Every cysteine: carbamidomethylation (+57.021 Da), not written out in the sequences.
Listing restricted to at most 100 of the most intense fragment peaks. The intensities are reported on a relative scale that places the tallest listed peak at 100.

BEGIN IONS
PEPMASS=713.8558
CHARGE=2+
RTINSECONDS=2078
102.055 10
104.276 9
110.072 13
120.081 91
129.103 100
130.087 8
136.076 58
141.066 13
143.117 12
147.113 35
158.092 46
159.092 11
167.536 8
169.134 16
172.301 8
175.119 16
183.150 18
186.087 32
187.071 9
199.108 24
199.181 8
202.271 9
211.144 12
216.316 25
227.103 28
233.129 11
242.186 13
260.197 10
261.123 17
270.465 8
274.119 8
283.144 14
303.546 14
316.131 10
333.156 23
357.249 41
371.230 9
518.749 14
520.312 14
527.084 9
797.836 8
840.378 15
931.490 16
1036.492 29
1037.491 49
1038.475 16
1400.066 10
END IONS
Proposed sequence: NAFYTFYYPIK
Estimated confidence: secure, 99%
Chemical formula: C73H95N13O17 | Calculated mass: 1425.6969 Da | Matched intensity: 51% | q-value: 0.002 | Species: Anncaliia algerae | Neutral mass: 1425.697 Da | Residues the ladder does not order: N1-A2, T5-Y7
Annotation: imm F 120.081, y(1)-H2O 129.103, y(1)-NH3 130.087, imm Y 136.076, y(1) 147.113, a(2) 158.092, b(2) 186.087, y(2)-H2O 242.186, y(2) 260.197, b(3)-NH3 316.131, b(3) 333.156, y(3) 357.249, y(4) 520.312, y(7) 931.490

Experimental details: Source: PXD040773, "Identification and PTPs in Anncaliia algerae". The sample comes from Anncaliia algerae. The sample: material: purified polar tubes from germinated spores; extract: total extract: 2.5% SDS with 100 mM DTT. Enzyme used for proteolysis: trypsin. Instrument: Q Exactive HF, HCD.